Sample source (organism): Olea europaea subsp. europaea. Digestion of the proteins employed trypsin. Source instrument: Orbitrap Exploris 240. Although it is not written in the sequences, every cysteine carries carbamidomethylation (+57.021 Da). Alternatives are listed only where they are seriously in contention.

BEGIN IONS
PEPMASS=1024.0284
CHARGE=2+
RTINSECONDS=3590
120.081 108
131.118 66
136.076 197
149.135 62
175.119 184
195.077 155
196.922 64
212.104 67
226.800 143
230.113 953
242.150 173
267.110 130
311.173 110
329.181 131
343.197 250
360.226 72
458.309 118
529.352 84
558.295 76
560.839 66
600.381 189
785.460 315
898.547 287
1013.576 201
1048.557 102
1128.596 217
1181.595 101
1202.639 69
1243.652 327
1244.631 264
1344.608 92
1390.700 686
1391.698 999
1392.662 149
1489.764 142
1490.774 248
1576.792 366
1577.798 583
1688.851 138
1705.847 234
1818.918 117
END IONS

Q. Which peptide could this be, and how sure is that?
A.
  TQLQSVFDDDIGQAAGLLR, 99%

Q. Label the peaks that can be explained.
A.
120.081  immonium F
175.119  y1
212.104  b2-H2O
230.113  b2
242.150  QL internal
311.173  LQS-H2O internal
329.181  LQS internal
343.197  b3
458.309  y4
529.352  y5
558.295  b5
600.381  y6
785.460  y8
898.547  y9
1013.576  y10
1128.596  y11
1390.700  y13
1391.698  y13 iso1
1489.764  y14
1490.774  y14 iso1
1576.792  y15
1577.798  y15 iso1

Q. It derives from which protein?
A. Peroxidase (OLEA9_A080479, A0A8S0PG50), residues 74 to 92.

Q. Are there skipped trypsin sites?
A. The peptide contains none.